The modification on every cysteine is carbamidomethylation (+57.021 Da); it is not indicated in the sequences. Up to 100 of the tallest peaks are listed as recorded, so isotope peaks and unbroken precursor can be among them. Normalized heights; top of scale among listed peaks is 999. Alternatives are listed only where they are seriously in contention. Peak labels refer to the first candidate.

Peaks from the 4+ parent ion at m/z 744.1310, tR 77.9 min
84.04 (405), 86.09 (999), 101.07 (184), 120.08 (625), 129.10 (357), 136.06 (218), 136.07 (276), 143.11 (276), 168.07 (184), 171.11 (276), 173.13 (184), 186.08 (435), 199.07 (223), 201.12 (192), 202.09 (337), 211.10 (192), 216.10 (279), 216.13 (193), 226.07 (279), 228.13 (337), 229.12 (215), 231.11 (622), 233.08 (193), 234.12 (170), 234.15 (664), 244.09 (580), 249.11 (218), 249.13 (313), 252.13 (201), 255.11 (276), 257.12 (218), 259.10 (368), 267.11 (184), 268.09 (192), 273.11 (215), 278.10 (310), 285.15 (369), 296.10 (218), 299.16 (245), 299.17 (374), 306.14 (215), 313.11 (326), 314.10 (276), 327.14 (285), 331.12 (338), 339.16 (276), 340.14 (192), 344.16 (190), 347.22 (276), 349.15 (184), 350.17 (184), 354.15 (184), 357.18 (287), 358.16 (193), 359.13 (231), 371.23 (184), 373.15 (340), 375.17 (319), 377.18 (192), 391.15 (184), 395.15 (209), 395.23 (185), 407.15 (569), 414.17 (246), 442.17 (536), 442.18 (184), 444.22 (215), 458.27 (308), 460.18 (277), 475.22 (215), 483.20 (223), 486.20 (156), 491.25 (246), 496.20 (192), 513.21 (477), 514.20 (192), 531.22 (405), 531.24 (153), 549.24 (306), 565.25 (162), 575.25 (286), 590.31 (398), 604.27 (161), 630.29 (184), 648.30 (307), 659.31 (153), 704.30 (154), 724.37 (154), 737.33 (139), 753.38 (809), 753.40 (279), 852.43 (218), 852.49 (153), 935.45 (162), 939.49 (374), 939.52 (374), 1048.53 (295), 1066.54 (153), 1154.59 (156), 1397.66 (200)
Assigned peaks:
84.04	imm. E-H2O
86.09	imm. L/I
136.07	imm. Y
216.13	y2-H2O
234.15	y2
249.13	a2
299.17	internal QGI
344.16	internal QSQ
347.22	y3
349.15	internal FNS
357.18	internal IDQ
373.15	b3-H2O
458.27	y4-H2O
460.18	b4-H2O
531.22	b5-H2O
549.24	b5
590.31	y5
630.29	b6-H2O
648.30	b6
753.38	y6
939.49	y8
1048.53	b10-H2O
1066.54	b10
1154.59	y10
1397.66	y12
Possible peptides:
1. EFNSAVFTGLVQGIIDQSQSVYNELSK (confidence 0.90)
PTMs: none; Theoretical neutral mass: 2972.4767 Da; Explained intensity: 31%; Cleavages seen: 10 of 26; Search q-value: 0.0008; Precursor neutral mass: 2972.495 Da; Order taken from the database: E1-A5, F7-L10, V11-I15, D16-Q17, S18-Q19, S20-V21, N23-E24, S26-K27

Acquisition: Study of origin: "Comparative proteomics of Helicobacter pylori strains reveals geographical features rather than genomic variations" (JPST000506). Experimental condition: organism: Helicobacter pylori. Enzymatic digestion was performed using trypsin.